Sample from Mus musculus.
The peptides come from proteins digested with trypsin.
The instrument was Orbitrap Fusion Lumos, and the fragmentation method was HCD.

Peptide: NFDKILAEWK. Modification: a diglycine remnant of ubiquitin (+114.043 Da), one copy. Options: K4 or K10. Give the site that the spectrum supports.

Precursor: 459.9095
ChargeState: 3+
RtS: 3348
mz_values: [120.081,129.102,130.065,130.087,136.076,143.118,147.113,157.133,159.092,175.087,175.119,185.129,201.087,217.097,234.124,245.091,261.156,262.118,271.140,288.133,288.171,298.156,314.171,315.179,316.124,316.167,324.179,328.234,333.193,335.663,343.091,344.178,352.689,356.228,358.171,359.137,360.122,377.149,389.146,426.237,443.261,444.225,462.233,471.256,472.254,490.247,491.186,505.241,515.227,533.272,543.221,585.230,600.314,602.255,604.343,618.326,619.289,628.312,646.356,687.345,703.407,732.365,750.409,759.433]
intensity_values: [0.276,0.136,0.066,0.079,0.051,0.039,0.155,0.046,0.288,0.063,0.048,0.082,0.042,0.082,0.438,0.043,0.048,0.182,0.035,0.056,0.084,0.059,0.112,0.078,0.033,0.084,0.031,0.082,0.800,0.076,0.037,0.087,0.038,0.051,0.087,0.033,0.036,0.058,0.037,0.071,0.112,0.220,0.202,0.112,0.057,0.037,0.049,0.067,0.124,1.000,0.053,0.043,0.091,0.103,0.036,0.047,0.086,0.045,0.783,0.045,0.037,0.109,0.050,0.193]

The site of modification is K4; the peptide is NFDK[+114.0429]ILAEWK. The site that agrees with y2 at 333.193, y4 at 533.272 and y5 at 646.356 is K4 and not K10.

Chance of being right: 0.99
Interpreted peaks: y4 at 533.272 | y2 at 333.193 | y5 at 646.356 | a2 at 234.124 | W immonium at 159.092 | F immonium at 120.081 | y3-H2O at 444.225 | y3 at 462.233 | y6 at 759.433 | b2 at 262.118 | y1 at 147.113 | y1-H2O at 129.102 | internal-DK[+114.0429]I at 471.256 | internal-LAE at 314.171 | b5 at 732.365 | b4-NH3 at 602.255 | b5-NH3^2 at 358.171 | b4 at 619.289 | y2-NH3 at 316.167 | internal-LA at 185.129 | internal-K[+114.0429]I-CO at 328.234 | y1-NH3 at 130.087 | y2-H2O at 315.179 | internal-FDK[+114.0429] at 505.241 | b3 at 377.149 | internal-K[+114.0429]I at 356.228 | internal-FDK[+114.0429]I at 618.326 | internal-LA-CO at 157.133 | b2-NH3 at 245.091 | internal-AE at 201.087 | b3-NH3 at 360.122 | b3-H2O at 359.137